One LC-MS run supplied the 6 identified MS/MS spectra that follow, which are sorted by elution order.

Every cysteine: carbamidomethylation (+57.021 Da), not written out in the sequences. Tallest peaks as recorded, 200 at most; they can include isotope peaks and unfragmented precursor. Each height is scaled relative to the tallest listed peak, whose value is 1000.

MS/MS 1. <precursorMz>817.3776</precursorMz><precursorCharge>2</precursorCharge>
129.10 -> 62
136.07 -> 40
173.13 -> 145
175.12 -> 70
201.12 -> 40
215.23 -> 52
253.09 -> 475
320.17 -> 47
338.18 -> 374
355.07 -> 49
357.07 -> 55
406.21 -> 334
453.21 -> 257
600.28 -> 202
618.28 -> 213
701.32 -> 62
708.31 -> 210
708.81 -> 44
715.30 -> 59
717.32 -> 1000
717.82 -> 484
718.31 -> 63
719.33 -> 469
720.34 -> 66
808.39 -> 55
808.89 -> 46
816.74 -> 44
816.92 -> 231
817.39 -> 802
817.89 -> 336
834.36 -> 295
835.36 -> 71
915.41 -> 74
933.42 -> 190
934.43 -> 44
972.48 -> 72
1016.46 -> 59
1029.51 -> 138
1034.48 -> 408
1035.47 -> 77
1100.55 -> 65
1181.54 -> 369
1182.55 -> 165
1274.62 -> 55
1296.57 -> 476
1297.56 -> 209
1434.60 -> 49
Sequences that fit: {"TVHDFTVDTPDGSSR": "99%"}
Labelled peaks:
y1: 175.12
y4: 406.21
y6: 618.28
y7: 719.33
y8: 834.36
y9: 933.42
y10: 1034.48
y11: 1181.54
y12: 1296.57
y13 2+: 717.32
b2: 201.12
b3: 338.18
b4: 453.21
b5: 600.28
b6: 701.32
b8: 915.41
b9: 1016.46
y13-H2O 2+: 708.31
b3-H2O: 320.17
a2: 173.13
internal HD: 253.09
y13-H2O 2+ 13C: 708.81
y13 2+ 13C: 717.82
y9 13C: 934.43
y11 13C: 1182.55
y12 13C: 1297.56

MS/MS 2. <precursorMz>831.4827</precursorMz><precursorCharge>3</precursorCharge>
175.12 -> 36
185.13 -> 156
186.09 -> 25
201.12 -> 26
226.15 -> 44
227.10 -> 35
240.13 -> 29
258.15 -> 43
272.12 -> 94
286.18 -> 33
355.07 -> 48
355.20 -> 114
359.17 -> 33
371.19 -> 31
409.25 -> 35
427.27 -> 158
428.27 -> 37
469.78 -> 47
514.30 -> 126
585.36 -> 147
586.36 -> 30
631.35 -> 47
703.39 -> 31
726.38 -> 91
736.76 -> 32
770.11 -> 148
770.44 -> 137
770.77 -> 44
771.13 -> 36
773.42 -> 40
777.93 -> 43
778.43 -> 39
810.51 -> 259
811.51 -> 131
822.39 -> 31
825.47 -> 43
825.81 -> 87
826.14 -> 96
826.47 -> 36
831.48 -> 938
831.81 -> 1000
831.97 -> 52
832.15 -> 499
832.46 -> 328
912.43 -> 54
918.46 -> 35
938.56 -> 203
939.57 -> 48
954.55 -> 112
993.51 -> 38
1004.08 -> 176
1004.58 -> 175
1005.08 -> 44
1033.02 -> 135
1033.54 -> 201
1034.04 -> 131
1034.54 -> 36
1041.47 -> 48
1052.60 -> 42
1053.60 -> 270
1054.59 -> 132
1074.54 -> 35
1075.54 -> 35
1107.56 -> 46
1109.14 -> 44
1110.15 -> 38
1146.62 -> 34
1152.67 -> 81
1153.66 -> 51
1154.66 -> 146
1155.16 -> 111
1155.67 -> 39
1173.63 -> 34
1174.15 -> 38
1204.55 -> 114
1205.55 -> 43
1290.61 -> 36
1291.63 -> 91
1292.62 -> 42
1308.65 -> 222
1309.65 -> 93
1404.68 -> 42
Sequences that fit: {"ALTSLGLKEAKDLVDGAPKPVLEK": "90%"}
Labelled peaks:
y5: 585.36
y7: 810.51
y9: 938.56
y9 2+: 469.78
y10: 1053.60
y11: 1152.67
y19 2+: 1004.08
y22 2+: 1154.66
y22 3+: 770.11
b2: 185.13
b3: 286.18
b15 2+: 777.93
b19 2+: 954.55
b21 2+: 1052.60
b22 2+: 1109.14
y2-H2O: 258.15
b4-H2O: 355.20
precursor-H2O 3+: 825.47
precursor-NH3 3+: 825.81
precursor 3+: 831.48
internal SL: 201.12
internal PK: 226.15
internal VDG: 272.12
y5 13C: 586.36
y22 3+ 13C: 770.44
y22 3+ 13C2: 770.77
b15 2+ 13C: 778.43
y7 13C: 811.51
precursor-NH3 3+ 13C: 826.14
precursor 3+ 13C: 831.81
precursor 3+ 13C2: 832.15
y9 13C: 939.57
y19 2+ 13C: 1004.58
y19 2+ 13C2: 1005.08
y22 2+ 13C: 1155.16
y22 2+ 13C2: 1155.67

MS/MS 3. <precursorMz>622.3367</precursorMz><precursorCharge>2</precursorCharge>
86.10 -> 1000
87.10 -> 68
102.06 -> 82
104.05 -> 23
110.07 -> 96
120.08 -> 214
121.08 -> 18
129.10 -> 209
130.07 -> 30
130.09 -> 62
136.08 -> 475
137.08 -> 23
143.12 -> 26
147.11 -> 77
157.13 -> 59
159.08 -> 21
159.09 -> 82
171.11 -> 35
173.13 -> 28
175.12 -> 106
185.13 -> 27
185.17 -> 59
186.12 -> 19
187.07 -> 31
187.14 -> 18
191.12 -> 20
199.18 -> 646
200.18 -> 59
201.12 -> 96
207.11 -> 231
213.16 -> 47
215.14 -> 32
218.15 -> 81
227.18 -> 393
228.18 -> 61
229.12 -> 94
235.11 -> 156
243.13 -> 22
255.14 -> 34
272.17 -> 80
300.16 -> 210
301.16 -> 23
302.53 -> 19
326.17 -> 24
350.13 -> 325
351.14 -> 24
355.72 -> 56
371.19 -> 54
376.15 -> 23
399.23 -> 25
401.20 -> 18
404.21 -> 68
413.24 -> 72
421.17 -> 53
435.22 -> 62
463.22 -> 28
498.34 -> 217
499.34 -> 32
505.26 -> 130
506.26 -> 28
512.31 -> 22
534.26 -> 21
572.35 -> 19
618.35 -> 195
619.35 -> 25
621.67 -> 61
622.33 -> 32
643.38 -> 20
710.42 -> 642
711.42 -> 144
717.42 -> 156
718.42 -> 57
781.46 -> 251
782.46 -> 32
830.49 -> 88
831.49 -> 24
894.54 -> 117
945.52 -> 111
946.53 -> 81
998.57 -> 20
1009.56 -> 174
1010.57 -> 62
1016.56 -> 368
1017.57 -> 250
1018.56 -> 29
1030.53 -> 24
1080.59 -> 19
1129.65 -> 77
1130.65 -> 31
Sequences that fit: {"YADLAPDLIPR": "99%"}
Labelled peaks:
y1: 175.12
y2: 272.17
y4: 498.34
y6: 710.42
y6 2+: 355.72
y7: 781.46
y8: 894.54
y9: 1009.56
y10: 1080.59
b2: 235.11
b3: 350.13
b4: 463.22
b5: 534.26
y2-NH3: 255.14
a2: 207.11
a4: 435.22
a5: 506.26
internal LA-CO: 157.13
internal AD-CO: 159.08
internal LA: 185.13
internal AD: 187.07
internal LI-CO: 199.18
internal DL-CO: 201.12
internal LI: 227.18
internal DL: 229.12
internal ADL: 300.16
internal PDL: 326.17
internal ADLA: 371.19
L/I immonium: 86.10
Y immonium: 136.08
L/I immonium 13C: 87.10
Y immonium 13C: 137.08
internal LI-CO 13C: 200.18
internal LI 13C: 228.18
internal ADL 13C: 301.16
b3 13C: 351.14
y4 13C: 499.34
y6 13C: 711.42
y7 13C: 782.46
y9 13C: 1010.57

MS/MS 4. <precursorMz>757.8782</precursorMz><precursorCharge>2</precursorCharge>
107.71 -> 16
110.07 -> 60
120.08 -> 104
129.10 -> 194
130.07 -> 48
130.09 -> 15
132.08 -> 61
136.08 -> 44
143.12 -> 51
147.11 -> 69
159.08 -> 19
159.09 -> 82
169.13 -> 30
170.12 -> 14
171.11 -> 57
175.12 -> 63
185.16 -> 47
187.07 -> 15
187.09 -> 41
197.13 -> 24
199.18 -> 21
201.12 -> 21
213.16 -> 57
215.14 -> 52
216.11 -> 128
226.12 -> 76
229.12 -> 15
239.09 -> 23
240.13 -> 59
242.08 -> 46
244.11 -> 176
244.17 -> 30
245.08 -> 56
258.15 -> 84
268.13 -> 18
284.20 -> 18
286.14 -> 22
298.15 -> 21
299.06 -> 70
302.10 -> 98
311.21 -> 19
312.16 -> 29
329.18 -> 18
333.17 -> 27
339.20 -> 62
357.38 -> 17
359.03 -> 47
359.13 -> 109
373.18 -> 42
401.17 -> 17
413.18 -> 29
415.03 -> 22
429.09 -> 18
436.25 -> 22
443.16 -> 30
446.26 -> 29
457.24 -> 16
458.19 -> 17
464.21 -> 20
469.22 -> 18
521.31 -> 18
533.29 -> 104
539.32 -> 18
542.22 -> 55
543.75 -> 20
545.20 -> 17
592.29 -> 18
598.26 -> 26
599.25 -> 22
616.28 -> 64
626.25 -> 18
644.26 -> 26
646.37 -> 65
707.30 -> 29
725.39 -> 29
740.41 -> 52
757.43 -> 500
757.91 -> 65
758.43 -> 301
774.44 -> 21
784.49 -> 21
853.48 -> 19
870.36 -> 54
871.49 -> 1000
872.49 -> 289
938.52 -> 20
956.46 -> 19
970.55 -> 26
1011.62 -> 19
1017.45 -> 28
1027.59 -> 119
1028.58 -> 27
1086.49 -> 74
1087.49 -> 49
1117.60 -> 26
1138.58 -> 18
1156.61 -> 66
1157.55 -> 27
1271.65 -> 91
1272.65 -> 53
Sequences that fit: {"GWDEGVPQLSLGEK": "99%"}
Labelled peaks:
y1: 147.11
y3: 333.17
y4: 446.26
y5: 533.29
y6: 646.37
y7: 774.44
y8: 871.49
y8 2+: 436.25
y9: 970.55
y10: 1027.59
y11: 1156.61
y12: 1271.65
b2: 244.11
b3: 359.13
b5: 545.20
b6: 644.26
y1-H2O: 129.10
y1-NH3: 130.09
y2-H2O: 258.15
y8-H2O: 853.48
b6-H2O: 626.25
a2: 216.11
a6: 616.28
internal LG-CO: 143.12
internal EG-CO: 159.08
internal VP-CO: 169.13
internal LG: 171.11
internal EG: 187.07
internal VP: 197.13
internal LS: 201.12
internal PQ: 226.12
internal DE: 245.08
internal EGV-H2O: 268.13
internal EGV: 286.14
internal DEG: 302.10
internal QLS: 329.18
internal PQL: 339.20
internal DEGV: 401.17
internal PQLSL: 539.32
W immonium: 159.09
y8 13C: 872.49
y10 13C: 1028.58
y12 13C: 1272.65

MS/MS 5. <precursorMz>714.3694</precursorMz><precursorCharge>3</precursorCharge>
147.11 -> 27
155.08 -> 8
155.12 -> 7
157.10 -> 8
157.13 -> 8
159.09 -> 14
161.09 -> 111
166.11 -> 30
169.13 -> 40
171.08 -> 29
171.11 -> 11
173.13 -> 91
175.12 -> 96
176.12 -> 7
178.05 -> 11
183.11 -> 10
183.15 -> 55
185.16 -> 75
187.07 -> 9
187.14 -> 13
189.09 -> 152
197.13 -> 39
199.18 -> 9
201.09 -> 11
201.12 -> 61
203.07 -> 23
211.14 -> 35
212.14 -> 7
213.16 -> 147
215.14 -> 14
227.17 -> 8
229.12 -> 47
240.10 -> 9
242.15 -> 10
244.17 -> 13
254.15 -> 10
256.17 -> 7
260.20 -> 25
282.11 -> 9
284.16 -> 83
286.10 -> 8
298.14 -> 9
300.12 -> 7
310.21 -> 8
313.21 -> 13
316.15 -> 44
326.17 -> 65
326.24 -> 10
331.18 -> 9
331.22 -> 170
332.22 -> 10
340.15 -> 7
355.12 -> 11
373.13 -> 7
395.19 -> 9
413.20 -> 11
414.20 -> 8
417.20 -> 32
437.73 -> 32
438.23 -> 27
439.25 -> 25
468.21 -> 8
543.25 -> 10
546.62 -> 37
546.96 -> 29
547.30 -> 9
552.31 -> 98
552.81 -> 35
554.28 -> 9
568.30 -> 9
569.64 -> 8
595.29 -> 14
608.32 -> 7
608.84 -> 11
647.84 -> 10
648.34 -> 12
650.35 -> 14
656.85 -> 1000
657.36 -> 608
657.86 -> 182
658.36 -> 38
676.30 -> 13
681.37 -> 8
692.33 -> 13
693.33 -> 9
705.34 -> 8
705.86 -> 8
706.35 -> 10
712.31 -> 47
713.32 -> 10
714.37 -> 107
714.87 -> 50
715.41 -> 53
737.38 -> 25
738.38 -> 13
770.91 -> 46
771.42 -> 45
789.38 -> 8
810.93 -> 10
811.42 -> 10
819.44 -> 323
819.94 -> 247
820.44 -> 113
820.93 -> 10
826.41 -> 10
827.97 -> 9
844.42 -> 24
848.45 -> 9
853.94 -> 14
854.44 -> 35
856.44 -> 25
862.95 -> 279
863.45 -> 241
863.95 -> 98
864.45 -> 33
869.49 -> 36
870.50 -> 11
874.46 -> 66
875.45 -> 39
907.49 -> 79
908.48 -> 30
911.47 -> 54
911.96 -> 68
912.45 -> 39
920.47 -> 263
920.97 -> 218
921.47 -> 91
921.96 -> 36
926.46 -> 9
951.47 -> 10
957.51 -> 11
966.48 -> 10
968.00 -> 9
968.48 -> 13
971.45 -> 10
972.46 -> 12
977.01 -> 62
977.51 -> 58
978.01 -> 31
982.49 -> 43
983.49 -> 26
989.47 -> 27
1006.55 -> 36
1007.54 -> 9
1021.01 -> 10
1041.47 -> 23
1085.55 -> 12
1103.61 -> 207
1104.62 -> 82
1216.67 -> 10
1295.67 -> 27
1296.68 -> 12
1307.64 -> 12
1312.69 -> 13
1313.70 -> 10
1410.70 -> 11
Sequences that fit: {"TSIDSPIDPIIDELWDRR": "99%"}
Labelled peaks:
y1: 175.12
y2: 331.22
y2 2+: 166.11
y6: 874.46
y6 2+: 437.73
y9 2+: 608.32
y10 2+: 656.85
y12 2+: 770.91
y13 2+: 819.44
y14 2+: 862.95
y15 2+: 920.47
y16 2+: 977.01
b2: 189.09
b4: 417.20
y2-H2O: 313.21
y6-H2O: 856.44
y7-NH3: 972.46
y10-NH3: 1295.67
y10-H2O 2+: 647.84
y10-NH3 2+: 648.34
y11-NH3: 1410.70
y11-NH3 2+: 705.86
y13-NH3 2+: 810.93
y14-H2O 2+: 853.94
y14-NH3 2+: 854.44
y15-H2O 2+: 911.47
y15-NH3 2+: 911.96
y16-H2O 2+: 968.00
b2-H2O: 171.08
b3-H2O: 284.16
a2: 161.09
precursor 3+: 714.37
internal SI-CO: 173.13
internal SI-H2O: 183.11
internal PI-CO: 183.15
internal II-CO: 199.18
internal SI: 201.12
internal DS: 203.07
internal PI: 211.14
internal II: 227.17
internal ID: 229.12
internal DSP-H2O: 282.11
internal SID-H2O: 298.14
internal DSP: 300.12
internal SID: 316.15
internal PID: 326.17
internal IDSP: 413.20
internal IDPI: 439.25
W immonium: 159.09
y1 13C: 176.12
y2 13C: 332.22
y6 2+ 13C: 438.23
y10 2+ 13C: 657.36
y10 2+ 13C2: 657.86
y10 2+ 13C3: 658.36
y12 2+ 13C: 771.42
y13 2+ 13C: 819.94
y13 2+ 13C2: 820.44
y13 2+ 13C3: 820.93
y14 2+ 13C: 863.45
y14 2+ 13C2: 863.95
y14 2+ 13C3: 864.45
y6 13C: 875.45
y15 2+ 13C: 920.97
y15 2+ 13C2: 921.47
y16 2+ 13C: 977.51
y16 2+ 13C2: 978.01
y10-NH3 13C: 1296.68

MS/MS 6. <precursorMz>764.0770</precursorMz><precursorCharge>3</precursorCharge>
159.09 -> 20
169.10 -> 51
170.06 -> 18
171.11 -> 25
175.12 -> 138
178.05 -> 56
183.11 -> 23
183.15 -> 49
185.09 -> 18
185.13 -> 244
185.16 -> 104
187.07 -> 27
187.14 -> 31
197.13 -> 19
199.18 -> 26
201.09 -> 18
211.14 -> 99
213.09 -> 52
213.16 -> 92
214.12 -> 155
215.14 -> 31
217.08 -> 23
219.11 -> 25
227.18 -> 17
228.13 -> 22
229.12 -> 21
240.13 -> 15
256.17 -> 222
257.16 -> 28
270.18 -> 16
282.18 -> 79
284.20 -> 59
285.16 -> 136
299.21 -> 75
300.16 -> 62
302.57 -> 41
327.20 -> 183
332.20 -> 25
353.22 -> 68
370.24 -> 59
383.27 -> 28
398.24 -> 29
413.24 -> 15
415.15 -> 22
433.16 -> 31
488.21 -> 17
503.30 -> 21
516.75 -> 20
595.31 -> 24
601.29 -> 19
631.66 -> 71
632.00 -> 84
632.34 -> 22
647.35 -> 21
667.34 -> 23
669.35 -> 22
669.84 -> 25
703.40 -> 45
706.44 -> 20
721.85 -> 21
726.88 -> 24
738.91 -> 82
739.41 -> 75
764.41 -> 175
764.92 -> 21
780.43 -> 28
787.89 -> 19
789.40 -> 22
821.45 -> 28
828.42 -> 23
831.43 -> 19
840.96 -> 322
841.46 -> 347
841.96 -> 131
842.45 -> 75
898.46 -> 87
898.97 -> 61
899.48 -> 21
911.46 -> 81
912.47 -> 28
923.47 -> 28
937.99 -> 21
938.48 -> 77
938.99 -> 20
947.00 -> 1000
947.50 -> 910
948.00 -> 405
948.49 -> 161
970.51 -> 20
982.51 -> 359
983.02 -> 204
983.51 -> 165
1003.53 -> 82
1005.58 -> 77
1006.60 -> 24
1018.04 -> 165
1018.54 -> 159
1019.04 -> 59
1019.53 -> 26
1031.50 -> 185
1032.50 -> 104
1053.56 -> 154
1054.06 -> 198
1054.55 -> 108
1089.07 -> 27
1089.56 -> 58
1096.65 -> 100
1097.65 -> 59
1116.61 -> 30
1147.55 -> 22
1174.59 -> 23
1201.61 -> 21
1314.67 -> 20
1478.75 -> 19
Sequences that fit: {"LAAAAPDGFALATDVAEYLVRR": "99%"}
Labelled peaks:
y1: 175.12
y5: 706.44
y8: 1005.58
y8 2+: 503.30
y12 2+: 703.40
y13 2+: 738.91
y15 2+: 840.96
y16 2+: 898.46
y17 2+: 947.00
y18 2+: 982.51
y19 2+: 1018.04
y20 2+: 1053.56
y21 2+: 1089.07
b2: 185.13
b3: 256.17
b4: 327.20
b5: 398.24
b8: 667.34
y17-H2O 2+: 937.99
y17-NH3 2+: 938.48
a4: 299.21
a5: 370.24
internal AP: 169.10
internal VA: 171.11
internal PD-CO: 185.09
internal LV-CO: 185.16
internal AE: 201.09
internal PD: 213.09
internal LV: 213.16
internal AAA: 214.12
internal TD: 217.08
internal FA: 219.11
internal AAP: 240.13
internal AAAA: 285.16
internal FAL: 332.20
internal PDGFA: 488.21
internal PDGFAL: 601.29
y13 2+ 13C: 739.41
y15 2+ 13C: 841.46
y15 2+ 13C2: 841.96
y16 2+ 13C: 898.97
y16 2+ 13C2: 899.48
y17-NH3 2+ 13C: 938.99
y17 2+ 13C: 947.50
y17 2+ 13C2: 948.00
y17 2+ 13C3: 948.49
y18 2+ 13C: 983.02
y19 2+ 13C: 1018.54
y19 2+ 13C2: 1019.04
y19 2+ 13C3: 1019.53
y20 2+ 13C: 1054.06
y21 2+ 13C: 1089.56
Probably mixed in: DALLITINGIAAGMR, charge 2, m/z 764.93; its peaks: b2 187.07, b3 300.16, b4 413.24, y8 789.40, y11 1116.61

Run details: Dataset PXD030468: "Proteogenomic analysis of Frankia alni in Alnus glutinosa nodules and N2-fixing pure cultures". Sample species: Frankia alni. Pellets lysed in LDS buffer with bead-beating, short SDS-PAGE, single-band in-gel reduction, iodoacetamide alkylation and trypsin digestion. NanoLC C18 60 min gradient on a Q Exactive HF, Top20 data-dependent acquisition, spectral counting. Conditions of this sample: strain: ACN14a. The protease used was trypsin. Acquired on Q Exactive HF.